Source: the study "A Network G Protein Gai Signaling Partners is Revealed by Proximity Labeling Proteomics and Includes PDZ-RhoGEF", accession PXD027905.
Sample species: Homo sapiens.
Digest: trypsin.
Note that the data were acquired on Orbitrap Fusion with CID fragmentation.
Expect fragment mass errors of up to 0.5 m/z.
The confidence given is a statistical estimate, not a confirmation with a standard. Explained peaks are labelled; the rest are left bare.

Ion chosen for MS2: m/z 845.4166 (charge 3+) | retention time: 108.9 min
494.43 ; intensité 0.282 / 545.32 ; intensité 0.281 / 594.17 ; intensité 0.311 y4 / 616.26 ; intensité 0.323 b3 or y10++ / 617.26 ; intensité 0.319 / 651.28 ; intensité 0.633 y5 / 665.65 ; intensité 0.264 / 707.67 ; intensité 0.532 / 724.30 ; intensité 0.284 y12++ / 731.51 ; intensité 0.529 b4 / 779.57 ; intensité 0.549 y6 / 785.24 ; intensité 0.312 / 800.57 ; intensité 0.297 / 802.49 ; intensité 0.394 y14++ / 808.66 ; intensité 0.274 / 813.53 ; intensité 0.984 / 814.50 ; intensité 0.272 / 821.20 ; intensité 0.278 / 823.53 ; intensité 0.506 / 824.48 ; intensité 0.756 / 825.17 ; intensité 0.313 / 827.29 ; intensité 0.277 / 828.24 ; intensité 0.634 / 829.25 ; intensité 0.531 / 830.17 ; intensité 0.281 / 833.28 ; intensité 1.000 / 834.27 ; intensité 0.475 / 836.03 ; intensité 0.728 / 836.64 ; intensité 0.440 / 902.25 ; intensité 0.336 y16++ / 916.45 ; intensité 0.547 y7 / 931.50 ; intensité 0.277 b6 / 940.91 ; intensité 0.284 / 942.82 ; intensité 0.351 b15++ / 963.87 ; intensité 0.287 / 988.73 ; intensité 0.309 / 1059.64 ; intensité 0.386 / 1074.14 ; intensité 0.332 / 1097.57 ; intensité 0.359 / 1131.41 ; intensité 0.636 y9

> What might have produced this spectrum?
1. (+229.16)-C(+57.02)LIDSLGVGC(+57.02)VSQHQGQQYR (99%)

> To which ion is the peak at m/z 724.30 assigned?
Ion: y12++. m/z: 724.30. Corresponds to the last 12 residues (GCVSQHQGQQYR), charge 2+.